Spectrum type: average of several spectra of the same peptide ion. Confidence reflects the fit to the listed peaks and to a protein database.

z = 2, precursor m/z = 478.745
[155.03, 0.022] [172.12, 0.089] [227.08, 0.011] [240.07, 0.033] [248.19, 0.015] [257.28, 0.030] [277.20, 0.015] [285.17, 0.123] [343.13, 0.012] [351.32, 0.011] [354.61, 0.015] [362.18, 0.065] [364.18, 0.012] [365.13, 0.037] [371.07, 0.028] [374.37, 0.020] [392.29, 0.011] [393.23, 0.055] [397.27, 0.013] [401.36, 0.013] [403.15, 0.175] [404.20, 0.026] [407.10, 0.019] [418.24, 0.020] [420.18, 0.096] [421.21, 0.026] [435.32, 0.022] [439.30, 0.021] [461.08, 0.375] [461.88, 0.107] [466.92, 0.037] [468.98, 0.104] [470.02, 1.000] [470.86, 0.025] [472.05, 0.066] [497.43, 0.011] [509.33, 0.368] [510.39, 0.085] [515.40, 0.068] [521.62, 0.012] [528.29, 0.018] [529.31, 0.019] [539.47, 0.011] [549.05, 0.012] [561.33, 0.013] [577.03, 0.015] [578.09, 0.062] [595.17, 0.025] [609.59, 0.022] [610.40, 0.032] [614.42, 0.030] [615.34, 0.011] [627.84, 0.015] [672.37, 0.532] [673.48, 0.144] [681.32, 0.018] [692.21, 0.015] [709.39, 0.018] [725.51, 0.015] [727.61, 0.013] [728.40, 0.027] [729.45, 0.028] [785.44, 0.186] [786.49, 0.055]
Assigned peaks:
  362.18 y3 +NTK
  509.33 y4 +F
  672.37 y5 +Y
  785.44 y6 +L
  393.23 y6^2
  172.12 b2 +GN
  285.17 b3 +L
  595.17 b5 +YF
  155.03 b2-NH3
  257.28 a3
  420.18 a4
  470.02 precursor-H2O^2
  510.39 y4 isotope
  673.48 y5 isotope
  786.49 y6 isotope
Possible sequences:
1. GNLYFNTK	confident
Elemental formula: C44H65N11O13
Calculated mass: 955.4763 Da
Intensity explained: 62%
Backbone bonds with an ion: 4 of 7

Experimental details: Species: Plasmodium falciparum. MS/MS fragmentation: CID. Fragment m/z values are accurate only to about 0.5.